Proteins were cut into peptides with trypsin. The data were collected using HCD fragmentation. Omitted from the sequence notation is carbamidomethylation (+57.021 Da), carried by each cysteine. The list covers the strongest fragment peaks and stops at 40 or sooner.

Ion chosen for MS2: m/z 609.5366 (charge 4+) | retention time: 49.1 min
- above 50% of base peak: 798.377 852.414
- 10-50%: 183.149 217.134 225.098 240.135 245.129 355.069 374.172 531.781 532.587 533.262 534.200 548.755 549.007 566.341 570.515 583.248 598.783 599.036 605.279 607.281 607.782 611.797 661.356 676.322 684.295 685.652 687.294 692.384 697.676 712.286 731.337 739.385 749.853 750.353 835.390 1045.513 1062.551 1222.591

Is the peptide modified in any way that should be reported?
Yes, report carbamylation on the N-terminus.

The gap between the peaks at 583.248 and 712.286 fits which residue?
Spacing 129.038 -> glutamate (E), residue mass 129.043.

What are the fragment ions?
y6 852.414
y12++ 798.377
y8 1062.551
y5 692.384
y6-NH3 835.390
y9++ 611.797
y12+++ 532.587
b6 712.286
y11++ M+1 750.353
b11++ 687.294
y11++ 749.853
y17++++ M+1 549.007
b5 583.248
y8++ 531.781
y3-NH3++ 217.134
y17++++ 548.755
int(SH) 225.098
p-NH3++++ 605.279
y18++++ 570.515
int(PFEC) 534.200
int(PFE) 374.172
y9 1222.591
y10++ 676.322
y16+++ 685.652
a6 684.295
int(PF) 245.129
b10++ M+1 607.782
b10++ 607.281
y17+++ 731.337

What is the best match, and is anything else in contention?
[Carbamyl]-LSHSDEKPFECPICNQRFK [very strong]